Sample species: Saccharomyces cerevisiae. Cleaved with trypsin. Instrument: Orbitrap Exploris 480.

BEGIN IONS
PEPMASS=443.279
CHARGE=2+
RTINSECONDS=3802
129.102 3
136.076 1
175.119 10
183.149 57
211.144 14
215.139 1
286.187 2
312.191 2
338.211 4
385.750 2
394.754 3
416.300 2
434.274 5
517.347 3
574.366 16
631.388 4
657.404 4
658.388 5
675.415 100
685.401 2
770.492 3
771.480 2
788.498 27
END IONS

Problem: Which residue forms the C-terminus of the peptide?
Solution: Arginine [R].

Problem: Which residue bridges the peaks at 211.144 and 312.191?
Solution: They sit 101.047 apart, and that matches threonine (T) (residue mass 101.048).

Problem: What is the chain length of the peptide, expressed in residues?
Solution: 8 residues long.

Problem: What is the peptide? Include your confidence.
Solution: PITGTIKR, 99%

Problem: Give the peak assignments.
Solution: 175.119 y1, 416.300 y3, 517.347 y4, 574.366 y5, 675.415 y6, 338.211 y6(2+), 788.498 y7, 394.754 y7(2+), 211.144 b2, 312.191 b3, 286.187 y2-NH3, 657.404 y6-H2O, 658.388 y6-NH3, 770.492 y7-H2O, 385.750 y7-H2O(2+), 183.149 a2, 434.274 precursor-H2O(2+), 215.139 int(IT)

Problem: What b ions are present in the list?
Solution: b2 and b3.

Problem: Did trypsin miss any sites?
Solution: 1, on the C-terminal side of K7.

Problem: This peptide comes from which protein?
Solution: Cytochrome c oxidase subunit 9, mitochondrial (COX9, P07255), residues 5 to 12.

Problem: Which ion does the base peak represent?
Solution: The identity of the m/z 675.415 peak is y6: the last 6 residues (TGTIKR), charge 1+.